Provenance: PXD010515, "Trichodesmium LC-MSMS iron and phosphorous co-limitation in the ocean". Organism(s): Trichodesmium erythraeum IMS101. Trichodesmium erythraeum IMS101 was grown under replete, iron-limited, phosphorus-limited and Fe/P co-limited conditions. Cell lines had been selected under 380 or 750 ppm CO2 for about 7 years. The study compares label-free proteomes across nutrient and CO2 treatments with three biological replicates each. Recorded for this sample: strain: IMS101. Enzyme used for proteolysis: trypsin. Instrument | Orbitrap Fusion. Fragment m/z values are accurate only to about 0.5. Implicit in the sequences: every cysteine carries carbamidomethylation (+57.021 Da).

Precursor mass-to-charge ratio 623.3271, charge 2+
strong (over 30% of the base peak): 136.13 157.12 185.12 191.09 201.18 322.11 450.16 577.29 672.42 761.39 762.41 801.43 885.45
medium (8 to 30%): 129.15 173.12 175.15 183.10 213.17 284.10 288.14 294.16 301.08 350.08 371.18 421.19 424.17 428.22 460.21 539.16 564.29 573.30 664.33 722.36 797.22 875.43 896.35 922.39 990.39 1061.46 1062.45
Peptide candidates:
1) ALADNPSPSVFK [firm, 99%]
Mods: none; Chemical formula: C56H88N14O18; Calculated monoisotopic mass: 1244.6401 Da; Precursor error: -0.4 ppm; Matched intensity: 43%; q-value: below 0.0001; Protein: Uncharacterized protein (Tery_1364, Q115Z8); Residues: 64-75
Assigned peaks:
294.16  y2
577.29  y5
664.33  y6
761.39  y7
875.43  y8
990.39  y9
1061.46  y10
185.12  b2
371.18  b4
129.15  y1-H2O
564.29  b6-H2O
157.12  a2
762.41  y7 iso1